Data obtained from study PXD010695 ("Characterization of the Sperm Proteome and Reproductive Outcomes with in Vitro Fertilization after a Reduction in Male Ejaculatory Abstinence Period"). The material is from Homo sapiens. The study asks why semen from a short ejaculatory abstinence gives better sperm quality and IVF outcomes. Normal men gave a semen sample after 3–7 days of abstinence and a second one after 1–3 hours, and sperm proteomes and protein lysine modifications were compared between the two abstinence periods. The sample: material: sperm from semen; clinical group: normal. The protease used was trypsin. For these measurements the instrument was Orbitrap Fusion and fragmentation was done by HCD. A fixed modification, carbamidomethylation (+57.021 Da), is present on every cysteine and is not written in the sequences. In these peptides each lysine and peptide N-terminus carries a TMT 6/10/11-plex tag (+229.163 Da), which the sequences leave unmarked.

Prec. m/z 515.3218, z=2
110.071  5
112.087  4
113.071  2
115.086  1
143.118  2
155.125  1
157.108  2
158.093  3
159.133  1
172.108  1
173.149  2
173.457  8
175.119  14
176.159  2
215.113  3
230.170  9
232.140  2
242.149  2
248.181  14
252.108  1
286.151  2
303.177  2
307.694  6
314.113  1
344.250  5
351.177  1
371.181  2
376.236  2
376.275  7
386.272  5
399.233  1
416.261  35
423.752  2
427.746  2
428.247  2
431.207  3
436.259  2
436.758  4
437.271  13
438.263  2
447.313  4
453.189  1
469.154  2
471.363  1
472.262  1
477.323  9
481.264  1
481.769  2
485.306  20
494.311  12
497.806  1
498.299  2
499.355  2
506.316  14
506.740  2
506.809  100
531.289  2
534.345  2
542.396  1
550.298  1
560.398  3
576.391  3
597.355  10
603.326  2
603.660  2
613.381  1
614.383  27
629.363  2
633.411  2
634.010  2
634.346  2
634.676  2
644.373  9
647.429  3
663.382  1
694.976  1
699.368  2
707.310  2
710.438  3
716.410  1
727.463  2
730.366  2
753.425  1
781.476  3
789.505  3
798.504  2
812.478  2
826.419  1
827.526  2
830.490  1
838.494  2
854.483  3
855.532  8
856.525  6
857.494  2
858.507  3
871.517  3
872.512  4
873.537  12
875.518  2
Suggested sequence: RLDLAGR (40%); alternatively RIDIAGR (40%); alternatively RLDIAGR (15%)
Mass alone cannot separate the I and L versions.
Observed mass: 1028.629 Da
Fragment matches for the first candidate: 112.09 imm. R-NH3; 157.11 y1-H2O; 158.09 y1-NH3; 175.12 y1; 215.11 y2-NH3; 230.17 tag ion; 232.14 y2; 242.15 internal LAG; 286.15 y3-NH3; 303.18 y3; 386.27 b1; 399.23 y4-NH3; 416.26 y4; 471.36 a2; 499.36 b2; 506.32 precursor-H2O^2; 506.81 precursor-NH3^2; 531.29 y5; 597.36 b3-NH3; 614.38 b3; 644.37 y6; 710.44 b4-NH3; 727.46 b4; 781.48 b5-NH3; 798.50 b5; 827.53 a6; 838.49 b6-NH3; 855.53 b6